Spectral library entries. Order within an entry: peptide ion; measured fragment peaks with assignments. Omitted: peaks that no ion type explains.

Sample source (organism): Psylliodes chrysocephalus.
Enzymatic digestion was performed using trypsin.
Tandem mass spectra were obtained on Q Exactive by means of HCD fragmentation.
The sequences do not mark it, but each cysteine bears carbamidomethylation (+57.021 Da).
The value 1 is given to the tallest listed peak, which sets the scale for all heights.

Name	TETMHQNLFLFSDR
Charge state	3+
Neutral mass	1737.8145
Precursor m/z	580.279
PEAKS
mz: 120.081, int: 1.000 = immonium F
mz: 175.119, int: 0.476 = y(1)
mz: 203.103, int: 0.496 = a(2)
mz: 231.097, int: 0.303 = b(2)
mz: 233.165, int: 0.742 = int. LF-28
mz: 261.160, int: 0.344 = int. LF
mz: 360.149, int: 0.093 = y(3)-17
mz: 370.153, int: 0.098 = int. TMH
mz: 377.178, int: 0.366 = y(3)
mz: 421.676, int: 0.103 = b(7)(2+)
mz: 478.222, int: 0.101 = b(8)(2+)
mz: 524.246, int: 0.997 = y(4)
mz: 637.330, int: 0.931 = y(5)
mz: 638.827, int: 0.188 = y(10)(2+)
mz: 728.300, int: 0.083 = b(6)
mz: 784.399, int: 0.543 = y(6)
mz: 842.345, int: 0.345 = b(7)
mz: 897.473, int: 0.073 = y(7)
mz: 955.428, int: 0.249 = b(8)
mz: 1011.517, int: 0.084 = y(8)
mz: 1102.501, int: 0.103 = b(9)
mz: 1139.576, int: 0.093 = y(9)
Confidence: 99%

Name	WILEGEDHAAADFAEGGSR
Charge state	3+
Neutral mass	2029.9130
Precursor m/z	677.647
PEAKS
mz: 159.092, int: 0.297 = immonium W
mz: 175.119, int: 0.071 = y(1)
mz: 243.132, int: 0.043 = int. LE
mz: 272.176, int: 1.000 = a(2)
mz: 300.171, int: 0.259 = b(2)
mz: 376.194, int: 0.155 = y(4)
mz: 482.208, int: 0.034 = y(10)-17(2+)
mz: 505.240, int: 0.097 = y(5)
mz: 576.274, int: 0.117 = y(6)
mz: 594.774, int: 0.109 = y(12)(2+)
mz: 652.284, int: 0.068 = y(13)(2+)
mz: 723.341, int: 0.159 = y(7)
mz: 745.319, int: 0.248 = y(15)(2+)
mz: 800.833, int: 0.133 = y(16)-18(2+)
mz: 809.839, int: 0.189 = y(16)(2+)
mz: 838.369, int: 0.125 = y(8)
mz: 857.374, int: 0.066 = y(17)-18(2+)
mz: 866.383, int: 0.743 = y(17)(2+)
mz: 909.406, int: 0.169 = y(9)
mz: 922.925, int: 0.152 = y(18)(2+)
mz: 980.443, int: 0.282 = b(8)
mz: 1051.480, int: 0.232 = b(9)
mz: 1188.542, int: 0.045 = y(12)
Confidence: 99%

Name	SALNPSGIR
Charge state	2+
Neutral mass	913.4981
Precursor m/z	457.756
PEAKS
mz: 70.066, int: 0.017 = immonium P
mz: 86.097, int: 0.918 = immonium L/I
mz: 87.056, int: 0.020 = immonium N
mz: 131.082, int: 0.297 = a(2)
mz: 157.133, int: 0.020 = int. AL-28
mz: 159.076, int: 0.400 = b(2)
mz: 175.119, int: 0.079 = y(1)
mz: 185.128, int: 0.041 = int. AL
mz: 200.139, int: 0.065 = int. LN-28
mz: 228.134, int: 0.306 = int. LN
mz: 254.150, int: 0.051 = b(3)-18
mz: 265.158, int: 0.286 = y(5)(2+)
mz: 272.160, int: 0.207 = b(3)
mz: 299.169, int: 0.019 = int. ALN
mz: 322.178, int: 0.043 = y(6)(2+)
mz: 345.224, int: 0.034 = y(3)
mz: 358.209, int: 0.014 = a(4)
mz: 378.720, int: 0.017 = y(7)(2+)
mz: 386.202, int: 0.047 = b(4)
mz: 432.254, int: 0.052 = y(4)
mz: 511.300, int: 0.011 = y(5)-18
mz: 512.282, int: 0.017 = y(5)-17
mz: 529.309, int: 1.000 = y(5)
mz: 626.328, int: 0.020 = y(6)-17
mz: 643.352, int: 0.358 = y(6)
mz: 756.431, int: 0.096 = y(7)
Confidence: 99%

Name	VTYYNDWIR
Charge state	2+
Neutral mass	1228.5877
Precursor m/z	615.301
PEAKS
mz: 86.097, int: 0.835 = immonium L/I
mz: 136.076, int: 1.000 = immonium Y
mz: 159.092, int: 0.074 = immonium W
mz: 173.128, int: 0.596 = a(2)
mz: 175.119, int: 0.267 = y(1)
mz: 183.113, int: 0.127 = b(2)-18
mz: 201.123, int: 0.450 = b(2)
mz: 237.123, int: 0.281 = int. TY-28
mz: 265.118, int: 0.085 = int. TY
mz: 288.202, int: 0.073 = y(2)
mz: 299.139, int: 0.234 = int. YY-28
mz: 327.134, int: 0.053 = int. YY
mz: 346.177, int: 0.164 = b(3)-18
mz: 474.282, int: 0.229 = y(3)
mz: 589.308, int: 0.116 = y(4)
mz: 703.355, int: 0.517 = y(5)
mz: 866.415, int: 0.641 = y(6)
mz: 1029.478, int: 0.704 = y(7)
mz: 1130.524, int: 0.229 = y(8)
Confidence: 99%